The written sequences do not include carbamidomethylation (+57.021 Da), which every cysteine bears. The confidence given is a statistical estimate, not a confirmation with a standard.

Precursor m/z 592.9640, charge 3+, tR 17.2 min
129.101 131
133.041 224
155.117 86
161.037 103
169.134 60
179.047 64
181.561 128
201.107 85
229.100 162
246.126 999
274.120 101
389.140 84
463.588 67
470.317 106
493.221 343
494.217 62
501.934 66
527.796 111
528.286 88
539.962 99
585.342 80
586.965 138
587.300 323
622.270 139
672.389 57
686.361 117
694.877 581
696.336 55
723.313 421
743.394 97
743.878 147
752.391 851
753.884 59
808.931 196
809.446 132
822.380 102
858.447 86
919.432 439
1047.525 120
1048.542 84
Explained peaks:
133.041,a1+
161.037,y1-H2O+
179.047,y1+
246.126,a2+
274.120,b2+
463.588,y12+++
470.317,int. GKRK
493.221,y4+
527.796,b9++
586.965,prec-H2O+++
587.300,prec-NH3+++
622.270,y5+
686.361,y12-NH3++
694.877,y12++
723.313,y6+
743.394,y13-H2O++
743.878,y13-NH3++
752.391,y13++
808.931,y14++
822.380,y7+
919.432,y8+
1047.525,y9+
ID: CLDGKRKPVTEARSC (99%)
Mods: only the fixed ones | Elemental formula: C71H125N25O24S2 | Calculated mass: 1775.8771 Da | Precursor error: -3.9 ppm | Explained intensity: 78% | Bonds covered: 10 of 14 | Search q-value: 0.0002 | Source protein: Lactotransferrin (LTF, P02788) | Residues: 594-608

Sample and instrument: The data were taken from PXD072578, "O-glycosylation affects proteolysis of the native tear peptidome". The sample originates from Homo sapiens. Experimental condition: material: tear fluid; extract: endogenous peptides (10 kDa filtrate). The peptides were measured without protease digestion. The mass spectrometer used was Orbitrap Eclipse, with HCD as the fragmentation method.